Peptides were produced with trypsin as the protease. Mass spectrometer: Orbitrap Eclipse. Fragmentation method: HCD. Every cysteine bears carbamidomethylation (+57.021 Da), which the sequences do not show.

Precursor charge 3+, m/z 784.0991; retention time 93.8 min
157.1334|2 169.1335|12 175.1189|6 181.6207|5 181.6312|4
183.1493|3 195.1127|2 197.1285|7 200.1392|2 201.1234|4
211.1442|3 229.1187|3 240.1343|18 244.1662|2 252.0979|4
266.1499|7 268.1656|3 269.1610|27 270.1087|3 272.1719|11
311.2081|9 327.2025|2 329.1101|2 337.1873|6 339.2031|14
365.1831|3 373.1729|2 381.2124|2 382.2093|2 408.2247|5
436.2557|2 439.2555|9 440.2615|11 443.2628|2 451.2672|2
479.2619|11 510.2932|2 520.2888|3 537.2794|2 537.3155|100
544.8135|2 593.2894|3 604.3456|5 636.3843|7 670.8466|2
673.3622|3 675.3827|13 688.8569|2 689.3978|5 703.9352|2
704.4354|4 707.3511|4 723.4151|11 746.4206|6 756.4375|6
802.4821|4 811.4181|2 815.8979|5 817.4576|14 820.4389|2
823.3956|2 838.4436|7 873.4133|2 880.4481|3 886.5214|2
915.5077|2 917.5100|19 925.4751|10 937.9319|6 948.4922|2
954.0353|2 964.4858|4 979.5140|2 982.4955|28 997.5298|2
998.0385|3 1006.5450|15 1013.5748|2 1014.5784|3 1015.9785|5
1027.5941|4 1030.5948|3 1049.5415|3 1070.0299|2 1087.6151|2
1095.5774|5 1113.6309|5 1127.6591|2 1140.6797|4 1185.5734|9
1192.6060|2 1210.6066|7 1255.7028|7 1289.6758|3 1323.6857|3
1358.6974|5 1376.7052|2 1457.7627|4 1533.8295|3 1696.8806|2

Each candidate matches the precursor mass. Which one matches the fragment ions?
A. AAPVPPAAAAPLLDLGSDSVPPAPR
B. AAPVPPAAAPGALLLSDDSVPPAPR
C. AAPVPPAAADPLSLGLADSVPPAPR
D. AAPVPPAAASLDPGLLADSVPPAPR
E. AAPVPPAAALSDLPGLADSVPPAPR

(A)
Matched b and y ions by option: 25 for A, 15 for B, 15 for C, 15 for D and 15 for E.

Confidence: 99%
Marked peaks: {"169.13": "int(PV-28)", "175.12": "y1", "183.15": "int(PL-28)", "195.11": "int(PP)", "197.13": "int(PV)", "201.12": "int(LD-28)", "211.14": "int(PL)", "229.12": "int(LD)", "240.13": "b3", "266.15": "int(PPA)", "268.17": "int(APV)", "269.16": "y5^2", "272.17": "y2", "311.21": "a4", "337.19": "int(PPAA)", "339.20": "b4", "373.17": "int(DLGS)", "381.21": "int(SVPP)", "382.21": "int(PAAAA)", "408.22": "int(PPAAA)", "436.26": "b5", "439.26": "int(PLLD)", "440.26": "y4", "479.26": "int(PPAAAA)", "520.29": "y5-17", "537.32": "y5", "604.35": "b7", "636.38": "y6", "675.38": "b8", "723.42": "y7", "746.42": "b9", "817.46": "b10", "820.44": "y8-18", "838.44": "y8", "925.48": "y9", "964.49": "y10-18", "982.50": "y10", "998.04": "y21-17^2", "1006.55": "y21^2", "1027.59": "b12", "1095.58": "y11", "1140.68": "b13", "1192.61": "y12-18", "1210.61": "y12", "1255.70": "b14", "1323.69": "y13", "1533.83": "y15", "1696.88": "b19-18"}